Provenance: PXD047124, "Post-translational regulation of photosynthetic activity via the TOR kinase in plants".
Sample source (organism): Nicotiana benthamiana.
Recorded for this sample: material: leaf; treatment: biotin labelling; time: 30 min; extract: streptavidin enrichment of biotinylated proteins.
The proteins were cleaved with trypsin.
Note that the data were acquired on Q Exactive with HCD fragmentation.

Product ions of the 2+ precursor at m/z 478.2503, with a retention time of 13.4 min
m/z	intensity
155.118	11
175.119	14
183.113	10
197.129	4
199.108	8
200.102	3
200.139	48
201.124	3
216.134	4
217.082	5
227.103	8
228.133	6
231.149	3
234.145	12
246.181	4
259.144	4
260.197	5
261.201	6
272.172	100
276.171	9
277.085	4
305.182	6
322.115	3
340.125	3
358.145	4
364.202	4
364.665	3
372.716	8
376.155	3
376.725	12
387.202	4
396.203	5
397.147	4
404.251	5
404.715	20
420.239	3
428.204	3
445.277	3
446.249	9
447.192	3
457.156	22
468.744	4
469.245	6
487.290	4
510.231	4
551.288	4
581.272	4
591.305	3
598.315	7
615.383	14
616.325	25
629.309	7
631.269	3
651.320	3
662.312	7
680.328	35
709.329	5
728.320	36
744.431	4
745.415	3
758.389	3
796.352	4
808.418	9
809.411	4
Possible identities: {"FKEM(+15.99)VASK": "high, 99%"}
Mods: oxidation on M4
Monoisotopic mass: 954.4845 Da
Mass error: +1.7 ppm
Bonds covered: 6 of 7
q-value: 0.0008
Precursor neutral mass: 954.486 Da
Peak annotations: 216.134 = y2-H2O; 234.145 = y2; 259.144 = b2-NH3; 276.171 = b2; 305.182 = y3; 358.145 = EM(+15.99)V-H2O internal; 372.716 = y7-CH4SO++; 376.155 = EM(+15.99)V internal; 387.202 = b3-H2O; 396.203 = y7-NH3++; 404.251 = y4; 404.715 = y7++; 446.249 = precursor-CH4SO++; 447.192 = EM(+15.99)VA internal; 469.245 = precursor-H2O++; 487.290 = y5-CH4SO; 551.288 = y5; 651.320 = b5; 662.312 = y6-H2O; 680.328 = y6; 744.431 = y7-CH4SO; 808.418 = y7